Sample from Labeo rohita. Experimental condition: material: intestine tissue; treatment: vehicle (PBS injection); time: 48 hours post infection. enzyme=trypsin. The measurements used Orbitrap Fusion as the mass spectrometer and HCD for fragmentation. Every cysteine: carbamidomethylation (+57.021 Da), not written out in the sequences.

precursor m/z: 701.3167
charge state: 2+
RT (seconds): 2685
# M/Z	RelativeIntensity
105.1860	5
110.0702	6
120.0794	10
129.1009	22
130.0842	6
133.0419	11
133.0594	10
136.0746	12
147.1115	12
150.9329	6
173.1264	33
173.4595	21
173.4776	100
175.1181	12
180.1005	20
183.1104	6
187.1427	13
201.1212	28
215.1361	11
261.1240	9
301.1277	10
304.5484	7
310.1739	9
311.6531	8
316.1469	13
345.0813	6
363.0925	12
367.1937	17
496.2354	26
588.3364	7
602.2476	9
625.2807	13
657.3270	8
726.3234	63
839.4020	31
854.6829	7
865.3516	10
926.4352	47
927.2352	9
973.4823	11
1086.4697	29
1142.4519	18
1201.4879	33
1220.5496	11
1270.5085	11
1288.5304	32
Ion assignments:
y_1-H2O	129.1009
y_1-NH3	130.0842
imm. C(cam)	133.0419
imm. Y	136.0746
y_1	147.1115
a_2	173.1264
b_2-H2O	183.1104
int(IT-CO)	187.1427
b_2	201.1212
int(IT)	215.1361
y_2	310.1739
b_3	316.1469
int(SDC-H2O)	345.0813
int(SDC)	363.0925
y_3	367.1937
y_4	496.2354
y_5	625.2807
y_6	726.3234
y_7	839.4020
y_8	926.4352
y_9	1086.4697
y_10	1201.4879
y_11-H2O	1270.5085
y_11	1288.5304
Proposed peptide: LSDCSITEEGYK (prob. 99%)
Mods: only the fixed ones
Monoisotopic mass: 1400.6130 Da
Intensity explained: 62%
Bond coverage: 11 of 11
Stretches of unproven order: none